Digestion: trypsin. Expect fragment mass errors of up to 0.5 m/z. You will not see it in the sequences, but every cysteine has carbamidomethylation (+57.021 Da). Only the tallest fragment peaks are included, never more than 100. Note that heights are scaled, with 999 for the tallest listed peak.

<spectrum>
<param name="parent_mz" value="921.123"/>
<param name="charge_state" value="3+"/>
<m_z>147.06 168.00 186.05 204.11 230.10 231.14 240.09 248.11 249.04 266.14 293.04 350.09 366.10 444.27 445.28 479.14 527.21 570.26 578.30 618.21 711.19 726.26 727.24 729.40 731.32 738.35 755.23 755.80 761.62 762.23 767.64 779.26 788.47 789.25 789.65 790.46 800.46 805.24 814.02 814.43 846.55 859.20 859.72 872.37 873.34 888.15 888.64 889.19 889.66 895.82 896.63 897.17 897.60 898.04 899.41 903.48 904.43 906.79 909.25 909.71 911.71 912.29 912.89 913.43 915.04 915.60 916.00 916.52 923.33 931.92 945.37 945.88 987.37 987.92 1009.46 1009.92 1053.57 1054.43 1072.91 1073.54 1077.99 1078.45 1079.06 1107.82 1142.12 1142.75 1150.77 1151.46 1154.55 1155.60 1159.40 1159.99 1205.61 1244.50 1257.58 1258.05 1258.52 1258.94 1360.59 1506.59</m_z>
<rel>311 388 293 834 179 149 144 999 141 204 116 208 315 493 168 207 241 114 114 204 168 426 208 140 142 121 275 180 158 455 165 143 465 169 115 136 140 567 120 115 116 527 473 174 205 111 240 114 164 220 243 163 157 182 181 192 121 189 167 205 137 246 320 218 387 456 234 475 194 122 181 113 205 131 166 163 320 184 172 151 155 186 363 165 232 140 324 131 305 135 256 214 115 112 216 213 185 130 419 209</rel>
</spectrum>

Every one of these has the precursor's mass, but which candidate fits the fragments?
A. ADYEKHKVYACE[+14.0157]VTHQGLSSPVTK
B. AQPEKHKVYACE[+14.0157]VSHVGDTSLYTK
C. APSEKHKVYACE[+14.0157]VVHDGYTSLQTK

The answer is ADYEKHKVYACE[+14.0157]VTHQGLSSPVTK, option A.

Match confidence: probable
Ions assigned: 147.06: y1 | 248.11: y2 | 444.27: y4 | 266.14: y5(2+) | 731.32: y7 | 788.47: y8 | 916.52: y9 | 1053.57: y10 | 1154.55: y11 | 814.43: y15(2+) | 945.37: y17(2+) | 1009.46: y18(2+) | 1077.99: y19(2+) | 1142.12: y20(2+) | 859.20: y22(3+) | 350.09: b3 | 479.14: b4 | 872.37: b7 | 1205.61: b10 | 923.33: b15(2+) | 987.37: b16(2+) | 1159.99: b20(2+) | 1257.58: b22(2+) | 230.10: y2-H2O | 1150.77: b20-H2O(2+) | 445.28: y4+i | 1054.43: y10+i | 1155.60: y11+i